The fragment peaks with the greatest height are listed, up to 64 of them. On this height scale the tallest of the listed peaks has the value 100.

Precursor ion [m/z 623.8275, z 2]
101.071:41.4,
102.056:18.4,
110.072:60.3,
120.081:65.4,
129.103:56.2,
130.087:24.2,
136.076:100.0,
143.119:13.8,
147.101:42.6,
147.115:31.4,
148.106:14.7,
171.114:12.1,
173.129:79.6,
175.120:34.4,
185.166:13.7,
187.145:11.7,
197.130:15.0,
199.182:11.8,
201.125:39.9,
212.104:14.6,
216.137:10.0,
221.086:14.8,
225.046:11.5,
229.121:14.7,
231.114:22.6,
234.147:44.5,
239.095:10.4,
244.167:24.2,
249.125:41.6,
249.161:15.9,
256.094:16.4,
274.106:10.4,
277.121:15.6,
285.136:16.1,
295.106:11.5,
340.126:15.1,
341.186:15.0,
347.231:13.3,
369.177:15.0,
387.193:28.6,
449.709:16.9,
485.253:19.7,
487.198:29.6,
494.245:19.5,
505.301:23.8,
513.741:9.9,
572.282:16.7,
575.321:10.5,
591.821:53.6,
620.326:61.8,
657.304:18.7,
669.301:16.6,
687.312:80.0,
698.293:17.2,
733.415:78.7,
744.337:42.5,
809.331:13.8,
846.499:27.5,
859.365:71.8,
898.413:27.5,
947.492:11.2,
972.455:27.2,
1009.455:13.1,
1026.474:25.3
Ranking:
1) IGESWVITEGR - 0.90
Chemical formula: C55H87N15O18 | Intensity explained: 8% | Bond coverage: 5 of 10 | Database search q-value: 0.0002 | From protein: Cytochrome c oxidase subunit 26, mitochondrial (COX26, Q2V2P9) | Protein positions: 24-34 | Neutral mass: 1245.640 Da | Order taken from the database: I1-G2, W5-V6, I7-G10
Marked peaks: 102.056 -> E immonium, 143.119 -> a2, 171.114 -> b2, 175.120 -> y1, 369.177 -> b4-H2O, 387.193 -> b4, 575.321 -> y5, 947.492 -> y8

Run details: In terms of species, the sample is from Saccharomyces cerevisiae. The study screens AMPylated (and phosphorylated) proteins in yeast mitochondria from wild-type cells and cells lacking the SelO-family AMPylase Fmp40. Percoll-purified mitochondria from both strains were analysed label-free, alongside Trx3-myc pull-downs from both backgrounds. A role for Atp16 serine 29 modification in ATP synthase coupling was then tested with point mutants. Recorded for this sample: material: mitochondria; genotype: fmp40 deletion; method: Orbitrap Exploris 480, DDA positive mode. Proteins were subjected to digestion with trypsin. How were the ions fragmented? By HCD.